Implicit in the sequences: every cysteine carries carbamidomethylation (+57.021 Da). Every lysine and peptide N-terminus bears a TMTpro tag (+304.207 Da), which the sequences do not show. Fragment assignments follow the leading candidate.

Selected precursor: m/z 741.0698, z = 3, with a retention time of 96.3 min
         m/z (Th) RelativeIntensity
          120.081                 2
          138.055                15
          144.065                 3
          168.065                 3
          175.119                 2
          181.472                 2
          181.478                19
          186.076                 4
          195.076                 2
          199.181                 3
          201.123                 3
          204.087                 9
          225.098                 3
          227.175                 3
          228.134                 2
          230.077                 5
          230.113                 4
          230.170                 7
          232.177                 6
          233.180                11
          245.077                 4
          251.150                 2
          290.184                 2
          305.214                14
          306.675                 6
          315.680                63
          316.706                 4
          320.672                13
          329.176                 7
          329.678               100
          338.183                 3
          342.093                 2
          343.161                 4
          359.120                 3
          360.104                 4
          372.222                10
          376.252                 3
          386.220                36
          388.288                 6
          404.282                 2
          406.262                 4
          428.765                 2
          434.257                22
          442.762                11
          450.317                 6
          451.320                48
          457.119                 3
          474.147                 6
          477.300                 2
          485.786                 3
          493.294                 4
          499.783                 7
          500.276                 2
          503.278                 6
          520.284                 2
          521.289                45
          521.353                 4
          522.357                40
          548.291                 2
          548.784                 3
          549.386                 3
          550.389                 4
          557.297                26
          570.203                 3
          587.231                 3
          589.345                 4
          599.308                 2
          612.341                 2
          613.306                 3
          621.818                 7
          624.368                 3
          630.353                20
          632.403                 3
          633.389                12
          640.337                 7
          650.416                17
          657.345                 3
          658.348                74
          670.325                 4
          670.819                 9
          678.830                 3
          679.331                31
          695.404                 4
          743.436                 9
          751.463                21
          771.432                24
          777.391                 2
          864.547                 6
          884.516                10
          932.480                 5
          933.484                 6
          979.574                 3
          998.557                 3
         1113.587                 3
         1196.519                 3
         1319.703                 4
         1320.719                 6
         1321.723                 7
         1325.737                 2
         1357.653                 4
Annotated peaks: 451.320 -> y1 | 522.357 -> y2 | 650.416 -> y3 | 751.463 -> y4 | 864.547 -> y5 | 979.574 -> y6 | 434.257 -> b1 | 521.289 -> b2 | 658.348 -> b3 | 329.678 -> b3(2+) | 771.432 -> b4 | 386.220 -> b4(2+) | 884.516 -> b5 | 442.762 -> b5(2+) | 998.557 -> b6 | 499.783 -> b6(2+) | 1113.587 -> b7 | 557.297 -> b7(2+) | 621.818 -> b8(2+) | 1357.653 -> b9 | 679.331 -> b9(2+) | 632.403 -> y3-18 | 633.389 -> y3-17 | 503.278 -> b2-18 | 640.337 -> b3-18 | 320.672 -> b3-18(2+) | 548.291 -> b7-18(2+) | 548.784 -> b7-17(2+) | 613.306 -> b8-17(2+) | 670.325 -> b9-18(2+) | 670.819 -> b9-17(2+) | 777.391 -> b11-18(2+) | 406.262 -> a1 | 493.294 -> a2 | 630.353 -> a3 | 743.436 -> a4 | 199.181 -> int LL-28 | 225.098 -> int SH | 227.175 -> int LL | 228.134 -> int LN | 230.077 -> int ND | 230.113 -> int TQ | 245.077 -> int DE | 251.150 -> int HL | 338.183 -> int SHL | 342.093 -> int DED-18 | 343.161 -> int LND | 359.120 -> int NDE | 360.104 -> int DED | 474.147 -> int NDED | 305.214 -> intact tag
Interpretation: ESHLLNDEDLTQAK [confident, 99%]
PTMs: only the fixed ones | Chemical formula: C83[13C]14H159N21[15N]4O33 | Calculated monoisotopic mass: 2220.1883 Da | Precursor error: -0.3 ppm | Intensity explained: 71%

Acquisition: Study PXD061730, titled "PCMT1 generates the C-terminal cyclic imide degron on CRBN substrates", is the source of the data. The study's record names Homo sapiens and Mus musculus. The study tests whether the enzyme PCMT1 forms the C-terminal cyclic imide degron recognised by cereblon (CRBN), and how PCMT1 and CRBN regulate substrates such as GLUL and PPA1. The deposited runs are high-pH fractions of one TMT-multiplexed proteome of hippocampus from wild-type and Crbn knockout mice, with 4 mice per genotype. The sample: run type: fraction series; material: hippocampus; tmt channels: wild type and Crbn knockout mice (4 each); fraction: 14. The enzyme used for digestion was trypsin. These are HCD spectra acquired on Orbitrap Eclipse.